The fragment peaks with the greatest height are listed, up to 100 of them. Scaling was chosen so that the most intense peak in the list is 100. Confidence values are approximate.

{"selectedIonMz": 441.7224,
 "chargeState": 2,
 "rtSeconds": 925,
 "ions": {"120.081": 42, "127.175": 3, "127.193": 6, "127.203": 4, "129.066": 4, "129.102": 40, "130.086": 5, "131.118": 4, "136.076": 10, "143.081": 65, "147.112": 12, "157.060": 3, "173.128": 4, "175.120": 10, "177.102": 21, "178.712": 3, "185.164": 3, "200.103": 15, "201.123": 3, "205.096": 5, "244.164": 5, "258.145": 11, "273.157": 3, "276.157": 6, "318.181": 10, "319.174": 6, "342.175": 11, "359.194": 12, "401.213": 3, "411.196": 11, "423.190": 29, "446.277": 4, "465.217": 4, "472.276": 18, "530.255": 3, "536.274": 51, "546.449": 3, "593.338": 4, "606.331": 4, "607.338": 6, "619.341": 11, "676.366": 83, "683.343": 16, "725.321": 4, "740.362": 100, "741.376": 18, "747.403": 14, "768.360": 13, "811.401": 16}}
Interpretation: AAGFLM[Oxidation]EK, probability 99%
Modified residues: oxidation on M6; Theoretical neutral mass: 881.4317 Da; Mass error: -1.6 ppm; Intensity explained: 81%; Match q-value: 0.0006; Source protein: Phosphoglycerate kinase (PGK1, A0A2B4SI43); Residues: 124-131; Taxon: Stylophora pistillata; Precursor neutral mass: 881.430 Da; Order not fixed by the main ion series: none
Explained peaks: 147.112 is y1; 276.157 is y2; 423.190 is y3; 536.274 is y4; 683.343 is y5; 342.175 is y5^2+; 740.362 is y6; 811.401 is y7; 143.081 is b2; 200.103 is b3; 129.102 is y1-18; 130.086 is y1-17; 258.145 is y2-18; 359.194 is y3-64; 472.276 is y4-64; 619.341 is y5-64; 676.366 is y6-64; 747.403 is y7-64; 129.066 is AG internal; 177.102 is GF-28 internal; 205.096 is GF internal; 318.181 is GFL internal; 465.217 is GFLM[Oxidation] internal; 120.081 is imm F

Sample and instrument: The biological material was derived from Stylophora pistillata. Recorded for this sample: material: whole body tissue; treatment: seawater pCO2 ~480 ppm (control); time: 62 days; medium: seawater at 28 C; method: Q Exactive HF, label-free. Cleaved with trypsin. Tandem mass spectra were obtained by HCD.